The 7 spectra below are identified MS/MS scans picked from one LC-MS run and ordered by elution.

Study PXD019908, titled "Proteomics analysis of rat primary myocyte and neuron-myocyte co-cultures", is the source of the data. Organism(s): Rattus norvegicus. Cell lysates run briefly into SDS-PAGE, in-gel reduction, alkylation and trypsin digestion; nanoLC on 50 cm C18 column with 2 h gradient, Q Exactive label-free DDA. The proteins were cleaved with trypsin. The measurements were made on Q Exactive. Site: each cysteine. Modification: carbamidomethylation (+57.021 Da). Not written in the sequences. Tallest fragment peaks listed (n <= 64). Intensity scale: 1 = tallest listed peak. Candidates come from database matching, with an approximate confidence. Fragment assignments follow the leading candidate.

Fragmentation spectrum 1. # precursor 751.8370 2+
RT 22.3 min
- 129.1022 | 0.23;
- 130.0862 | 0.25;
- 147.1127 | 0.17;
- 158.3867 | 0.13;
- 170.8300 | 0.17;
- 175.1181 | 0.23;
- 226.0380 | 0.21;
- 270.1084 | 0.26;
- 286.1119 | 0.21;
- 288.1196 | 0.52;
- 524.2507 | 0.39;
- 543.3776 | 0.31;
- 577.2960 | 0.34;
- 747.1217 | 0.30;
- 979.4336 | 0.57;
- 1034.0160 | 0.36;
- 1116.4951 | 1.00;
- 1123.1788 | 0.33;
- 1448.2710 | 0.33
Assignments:
147.1127,y_1
577.2960,y_5
979.4336,y_9
1116.4951,y_10
288.1196,b_3
524.2507,b_5
129.1022,y_1-H2O
130.0862,y_1-NH3
270.1084,b_3-H2O
Peptide matches:
- ESAVHSEADQNTSK	0.90

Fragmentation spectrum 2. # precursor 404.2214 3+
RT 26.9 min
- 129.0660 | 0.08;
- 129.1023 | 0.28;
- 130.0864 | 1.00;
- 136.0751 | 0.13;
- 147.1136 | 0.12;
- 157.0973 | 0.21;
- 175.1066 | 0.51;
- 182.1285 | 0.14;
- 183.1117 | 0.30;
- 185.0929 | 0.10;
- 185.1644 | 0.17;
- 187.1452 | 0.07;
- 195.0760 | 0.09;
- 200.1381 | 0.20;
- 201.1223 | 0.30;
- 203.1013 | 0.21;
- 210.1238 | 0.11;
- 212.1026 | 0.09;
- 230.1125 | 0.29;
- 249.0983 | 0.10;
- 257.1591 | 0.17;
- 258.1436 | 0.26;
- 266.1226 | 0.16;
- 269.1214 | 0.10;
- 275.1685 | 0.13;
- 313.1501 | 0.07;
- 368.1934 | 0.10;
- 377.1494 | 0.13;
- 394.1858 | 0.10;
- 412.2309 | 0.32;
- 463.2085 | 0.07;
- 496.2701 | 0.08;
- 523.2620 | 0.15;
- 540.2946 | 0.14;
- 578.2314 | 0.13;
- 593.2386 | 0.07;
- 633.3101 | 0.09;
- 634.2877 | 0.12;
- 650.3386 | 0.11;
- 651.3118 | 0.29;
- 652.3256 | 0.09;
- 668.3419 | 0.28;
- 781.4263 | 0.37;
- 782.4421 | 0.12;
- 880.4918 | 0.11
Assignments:
147.1136,y_1
275.1685,y_2
412.2309,y_3
540.2946,y_4
668.3419,y_5
781.4263,y_6
880.4918,y_7
203.1013,b_2
129.1023,y_1-H2O
130.0864,y_1-NH3
257.1591,y_2-H2O
258.1436,y_2-NH3
523.2620,y_4-NH3
651.3118,y_5-NH3
496.2701,y_8-NH3++
185.0929,b_2-H2O
313.1501,b_3-H2O
175.1066,a_2
212.1026,int TQ-H2O
230.1125,int TQ
266.1226,int QH
Peptide matches:
- TTQVIQQHQK	0.99

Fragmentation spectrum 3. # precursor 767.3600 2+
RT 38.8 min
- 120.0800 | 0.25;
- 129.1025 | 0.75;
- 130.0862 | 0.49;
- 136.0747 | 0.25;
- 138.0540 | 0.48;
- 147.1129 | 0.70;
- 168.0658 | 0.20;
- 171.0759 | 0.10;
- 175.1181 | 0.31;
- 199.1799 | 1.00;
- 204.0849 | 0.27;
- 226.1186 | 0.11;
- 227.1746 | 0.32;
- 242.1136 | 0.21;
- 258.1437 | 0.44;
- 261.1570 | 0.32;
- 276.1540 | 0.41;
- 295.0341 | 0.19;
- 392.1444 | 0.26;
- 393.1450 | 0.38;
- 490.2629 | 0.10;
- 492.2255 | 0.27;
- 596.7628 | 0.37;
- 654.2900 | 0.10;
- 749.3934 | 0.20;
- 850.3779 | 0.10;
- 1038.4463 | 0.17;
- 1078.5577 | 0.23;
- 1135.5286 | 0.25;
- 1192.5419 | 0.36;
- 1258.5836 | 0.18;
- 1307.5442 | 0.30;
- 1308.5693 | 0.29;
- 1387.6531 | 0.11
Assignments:
147.1129,y_1
276.1540,y_2
492.2255,y_4
850.3779,y_7
1038.4463,y_9
1135.5286,y_10
1192.5419,y_11
596.7628,y_11++
1307.5442,y_12
654.2900,y_12++
227.1746,b_2
1258.5836,b_12
129.1025,y_1-H2O
130.0862,y_1-NH3
258.1437,y_2-H2O
199.1799,a_2
242.1136,int GPS
Peptide matches:
- LLDGPSTDKDSEEK	0.90

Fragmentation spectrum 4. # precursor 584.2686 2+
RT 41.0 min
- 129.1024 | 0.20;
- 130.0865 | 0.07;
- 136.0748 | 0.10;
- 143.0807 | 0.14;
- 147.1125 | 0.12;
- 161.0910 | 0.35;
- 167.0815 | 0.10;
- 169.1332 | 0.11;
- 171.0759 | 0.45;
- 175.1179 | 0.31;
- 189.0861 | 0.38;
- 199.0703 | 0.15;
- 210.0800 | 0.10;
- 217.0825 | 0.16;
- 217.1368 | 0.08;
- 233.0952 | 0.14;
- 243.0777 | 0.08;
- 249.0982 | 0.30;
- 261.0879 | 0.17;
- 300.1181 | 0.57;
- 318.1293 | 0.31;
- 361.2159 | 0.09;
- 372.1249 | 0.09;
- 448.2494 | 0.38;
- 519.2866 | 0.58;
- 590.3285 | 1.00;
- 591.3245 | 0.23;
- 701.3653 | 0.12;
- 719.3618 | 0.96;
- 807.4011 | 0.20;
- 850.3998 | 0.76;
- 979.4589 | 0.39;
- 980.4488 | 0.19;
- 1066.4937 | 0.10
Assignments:
175.1179,y_1
361.2159,y_3
448.2494,y_4
519.2866,y_5
590.3285,y_6
719.3618,y_7
850.3998,y_8
979.4589,y_9
1066.4937,y_10
189.0861,b_2
318.1293,b_3
701.3653,y_7-H2O
171.0759,b_2-H2O
300.1181,b_3-H2O
161.0910,a_2
143.0807,int AA
199.0703,int SE-H2O
217.0825,int SE
233.0952,int EM-CO
243.0777,int EM-H2O
261.0879,int EM
Peptide matches:
- TSEMEAASSVR	0.99

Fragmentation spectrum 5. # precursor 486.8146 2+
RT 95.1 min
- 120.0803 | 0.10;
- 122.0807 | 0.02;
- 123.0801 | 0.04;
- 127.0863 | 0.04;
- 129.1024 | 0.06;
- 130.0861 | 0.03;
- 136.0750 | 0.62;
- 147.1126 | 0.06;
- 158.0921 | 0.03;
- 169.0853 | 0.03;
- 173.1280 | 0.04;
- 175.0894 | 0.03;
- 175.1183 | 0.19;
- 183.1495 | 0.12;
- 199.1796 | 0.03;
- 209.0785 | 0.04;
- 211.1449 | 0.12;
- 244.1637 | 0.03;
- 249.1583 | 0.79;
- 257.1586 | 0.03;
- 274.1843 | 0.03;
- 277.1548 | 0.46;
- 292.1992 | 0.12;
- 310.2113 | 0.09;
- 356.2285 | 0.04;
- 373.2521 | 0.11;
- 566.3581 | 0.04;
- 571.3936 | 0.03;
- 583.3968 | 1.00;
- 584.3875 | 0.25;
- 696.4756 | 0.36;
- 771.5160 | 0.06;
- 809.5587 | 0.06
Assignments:
175.1183,y_1
274.1843,y_2
373.2521,y_3
583.3968,y_5
292.1992,y_5++
696.4756,y_6
809.5587,y_7
277.1548,b_2
158.0921,y_1-NH3
257.1586,y_2-NH3
356.2285,y_3-NH3
566.3581,y_5-NH3
249.1583,a_2
183.1495,int LP-CO
211.1449,int LP
310.2113,int PIV
136.0750,imm. Y
Peptide matches:
- YLLPIVVR	0.99

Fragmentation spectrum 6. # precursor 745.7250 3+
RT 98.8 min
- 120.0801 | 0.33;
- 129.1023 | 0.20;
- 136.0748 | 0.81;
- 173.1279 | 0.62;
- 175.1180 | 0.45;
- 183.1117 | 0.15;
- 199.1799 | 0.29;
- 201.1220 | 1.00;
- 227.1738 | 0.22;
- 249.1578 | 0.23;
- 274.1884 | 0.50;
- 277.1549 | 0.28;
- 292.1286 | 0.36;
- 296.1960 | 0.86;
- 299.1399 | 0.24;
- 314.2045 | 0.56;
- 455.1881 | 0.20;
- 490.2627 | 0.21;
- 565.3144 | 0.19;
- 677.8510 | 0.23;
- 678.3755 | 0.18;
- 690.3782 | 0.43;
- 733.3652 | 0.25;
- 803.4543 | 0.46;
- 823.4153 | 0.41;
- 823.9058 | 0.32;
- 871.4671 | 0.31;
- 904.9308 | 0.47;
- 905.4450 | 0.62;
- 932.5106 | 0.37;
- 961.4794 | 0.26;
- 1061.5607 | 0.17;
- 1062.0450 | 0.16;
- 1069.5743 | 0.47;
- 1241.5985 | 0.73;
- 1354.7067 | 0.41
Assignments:
175.1180,y_1
274.1884,y_2
490.2627,y_4
690.3782,y_6
803.4543,y_7
932.5106,y_8
1069.5743,y_9
1241.5985,y_11
1354.7067,y_12
677.8510,y_12++
823.4153,y_14++
904.9308,y_15++
961.4794,y_16++
1061.5607,y_18++
201.1220,b_2
314.2045,b_3
733.3652,y_13-NH3++
183.1117,b_2-H2O
296.1960,b_3-H2O
173.1279,a_2
199.1799,int IL-CO
227.1738,int IL
249.1578,int LY-CO
277.1549,int LY
292.1286,int YQ
136.0748,imm. Y
Peptide matches:
- ISILYYQLGDHELSLSEVR	0.99

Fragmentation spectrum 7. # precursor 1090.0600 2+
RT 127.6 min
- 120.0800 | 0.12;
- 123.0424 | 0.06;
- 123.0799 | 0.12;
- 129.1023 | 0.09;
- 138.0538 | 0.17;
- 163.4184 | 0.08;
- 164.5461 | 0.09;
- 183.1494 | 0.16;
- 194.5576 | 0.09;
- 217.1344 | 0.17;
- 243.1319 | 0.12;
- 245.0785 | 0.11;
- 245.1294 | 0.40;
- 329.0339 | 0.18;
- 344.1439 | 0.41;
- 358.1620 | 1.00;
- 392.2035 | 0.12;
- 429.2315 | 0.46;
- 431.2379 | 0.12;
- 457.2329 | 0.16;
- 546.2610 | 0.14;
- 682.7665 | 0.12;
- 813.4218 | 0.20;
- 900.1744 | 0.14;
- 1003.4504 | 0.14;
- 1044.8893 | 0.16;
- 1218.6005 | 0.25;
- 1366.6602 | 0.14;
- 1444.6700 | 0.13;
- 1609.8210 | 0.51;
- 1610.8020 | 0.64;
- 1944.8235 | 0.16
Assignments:
431.2379,y_3
546.2610,y_4
1218.6005,y_10
1609.8210,y_13
243.1319,b_2
358.1620,b_3
457.2329,b_4
129.1023,y_1-H2O
429.2315,a_4
344.1439,int EDV
120.0800,imm. F
Peptide matches:
- IEDVLPFFPDFVTIDHFK	0.90